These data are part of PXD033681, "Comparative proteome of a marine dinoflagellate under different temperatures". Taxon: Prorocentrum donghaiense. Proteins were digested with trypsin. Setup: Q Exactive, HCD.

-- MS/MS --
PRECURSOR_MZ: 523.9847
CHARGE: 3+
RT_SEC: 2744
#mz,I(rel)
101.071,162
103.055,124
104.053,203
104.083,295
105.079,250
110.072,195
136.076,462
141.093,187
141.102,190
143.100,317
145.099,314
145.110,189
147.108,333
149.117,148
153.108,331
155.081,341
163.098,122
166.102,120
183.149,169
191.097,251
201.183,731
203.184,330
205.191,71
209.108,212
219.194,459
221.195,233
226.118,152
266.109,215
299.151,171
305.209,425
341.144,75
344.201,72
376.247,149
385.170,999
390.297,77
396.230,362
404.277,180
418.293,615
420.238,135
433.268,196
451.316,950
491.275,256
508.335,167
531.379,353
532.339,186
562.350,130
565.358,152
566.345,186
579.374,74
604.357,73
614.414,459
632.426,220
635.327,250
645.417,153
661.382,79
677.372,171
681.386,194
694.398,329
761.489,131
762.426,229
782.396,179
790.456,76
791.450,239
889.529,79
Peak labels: y1 +K(+304.21) (451.316), y2 +D (566.345), y4 +GA (694.398), y5 +P (791.450), y5^2 (396.230), b1 +(+304.21)-I (418.293), b2 +L (531.379), b3 +T (632.426), y4-17 (677.372), b3-18 (614.414), b4-18 (761.489), a1 (390.297), PGA internal (226.118), PGAD internal (341.144), intact tag (305.209)
Best match: (+304.21)-ILTFPGADK(+304.21)
Assignment confidence: confident
Next best: nothing close
Formula: C59[13C]14H120N16[15N]2O19
Calculated monoisotopic mass: 1568.9388 Da
Precursor mass error: -4.1 ppm
Explained intensity: 30%
Bond coverage: 7 of 8
Precursor neutral mass: 1568.932 Da
Order not fixed by the main ion series: G6-A7